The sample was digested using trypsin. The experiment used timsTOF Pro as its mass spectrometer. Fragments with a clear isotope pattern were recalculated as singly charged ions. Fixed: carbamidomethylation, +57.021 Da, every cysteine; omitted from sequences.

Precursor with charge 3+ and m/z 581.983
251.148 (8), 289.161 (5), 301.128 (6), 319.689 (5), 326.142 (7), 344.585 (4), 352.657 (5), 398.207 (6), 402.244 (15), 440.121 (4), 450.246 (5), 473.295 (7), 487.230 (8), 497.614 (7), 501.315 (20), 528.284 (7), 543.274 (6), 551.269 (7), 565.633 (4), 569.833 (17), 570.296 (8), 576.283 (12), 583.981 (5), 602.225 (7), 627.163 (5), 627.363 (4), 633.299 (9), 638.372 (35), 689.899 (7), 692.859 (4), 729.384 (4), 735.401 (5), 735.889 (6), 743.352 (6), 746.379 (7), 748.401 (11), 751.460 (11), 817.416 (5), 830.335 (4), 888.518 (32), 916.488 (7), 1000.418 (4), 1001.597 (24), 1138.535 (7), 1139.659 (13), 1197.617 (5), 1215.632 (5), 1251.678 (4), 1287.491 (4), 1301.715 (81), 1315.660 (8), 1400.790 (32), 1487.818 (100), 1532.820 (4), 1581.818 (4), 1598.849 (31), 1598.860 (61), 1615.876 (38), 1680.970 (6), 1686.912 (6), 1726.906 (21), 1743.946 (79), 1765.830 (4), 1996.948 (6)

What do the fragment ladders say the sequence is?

In neutral form, the 3+ precursor at m/z 581.983 has a mass of 1742.927 Da.

Series: y; read from: C-terminus; start: water plus a proton (19.018):
y ion 289.161: +270.143 = a gap that may be N + R (this step gives no order)
y ion 402.244: +113.083 = L/I
y ion 501.315: +99.071 = V
y ion 638.372: +137.057 = H
y ion 751.460: +113.088 = L/I
y ion 888.518: +137.058 = H
y ion 1001.597: +113.079 = L/I
y ion 1301.715: +300.118 = a gap that may be H + Y, or N + W (this step gives no order)
y ion 1400.790: +99.075 = V
y ion 1487.818: +87.028 = S
y ion 1615.876: +128.058 = Q
y ion 1686.912: +71.036 = A
Delta mass, final y ion to intact peptide (MH+): 57.02 = G

From these steps alone: GAQSV<gap 300.118>LHLHVL<gap 270.143>. I and L are not distinguished.

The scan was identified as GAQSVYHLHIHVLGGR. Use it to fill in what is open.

300.118 = YH (calculated 300.122)
270.143 = GGR (calculated 270.144)
The peptide's calculated mass is 1742.933 Da.

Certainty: confident, 99%
Fragment matches:
| m/z | ion |
|---|---|
| 289.161 | y3 |
| 402.244 | y4 |
| 501.315 | y5 |
| 638.372 | y6 |
| 319.689 | y6++ |
| 751.460 | y7 |
| 888.518 | y8 |
| 1001.597 | y9 |
| 569.833 | y10++ |
| 1301.715 | y11 |
| 1400.790 | y12 |
| 1487.818 | y13 |
| 1615.876 | y14 |
| 1686.912 | y15 |
| 743.352 | b7 |
| 735.401 | y13-H2O++ |
| 1598.860 | y14-NH3 |
| 326.142 | b4-H2O |
| 748.401 | b14-NH3++ |
| 1743.946 | p |
| 251.148 | internal-HL |
| 301.128 | internal-YH |
| 487.230 | internal-SVYH |
| 551.269 | internal-YHLH |